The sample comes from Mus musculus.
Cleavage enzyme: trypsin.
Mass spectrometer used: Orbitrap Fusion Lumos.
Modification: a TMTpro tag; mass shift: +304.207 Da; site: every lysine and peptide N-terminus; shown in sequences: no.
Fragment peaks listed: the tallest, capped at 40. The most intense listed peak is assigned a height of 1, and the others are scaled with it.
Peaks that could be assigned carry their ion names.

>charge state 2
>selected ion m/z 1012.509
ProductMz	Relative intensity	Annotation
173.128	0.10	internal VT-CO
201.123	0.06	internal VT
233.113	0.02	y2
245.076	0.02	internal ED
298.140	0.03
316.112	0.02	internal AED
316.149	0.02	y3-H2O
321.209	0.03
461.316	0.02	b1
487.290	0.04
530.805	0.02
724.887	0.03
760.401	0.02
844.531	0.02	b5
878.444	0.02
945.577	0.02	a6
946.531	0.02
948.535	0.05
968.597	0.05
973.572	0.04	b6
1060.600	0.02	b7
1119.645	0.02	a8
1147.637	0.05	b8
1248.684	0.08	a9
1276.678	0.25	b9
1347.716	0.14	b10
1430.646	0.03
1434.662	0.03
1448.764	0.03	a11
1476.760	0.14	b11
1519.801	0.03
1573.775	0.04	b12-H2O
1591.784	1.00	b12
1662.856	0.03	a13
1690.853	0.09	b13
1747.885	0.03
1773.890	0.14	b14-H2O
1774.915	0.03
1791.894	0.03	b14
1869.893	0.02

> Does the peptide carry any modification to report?
No, nothing to report.

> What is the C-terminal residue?
It is aspartate (D).

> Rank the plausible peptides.
RLAAQESSEAEDVTVD, probability 99%

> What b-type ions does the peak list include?
b1, b5, b6, b7, b8, b9, b10, b11, b12, b13 and b14.

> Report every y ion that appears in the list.
y2.

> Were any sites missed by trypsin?
1 left uncut: after R1.

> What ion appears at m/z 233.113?
The signal at m/z 233.113 corresponds to y2, namely the last 2 residues (VD), charge 1+.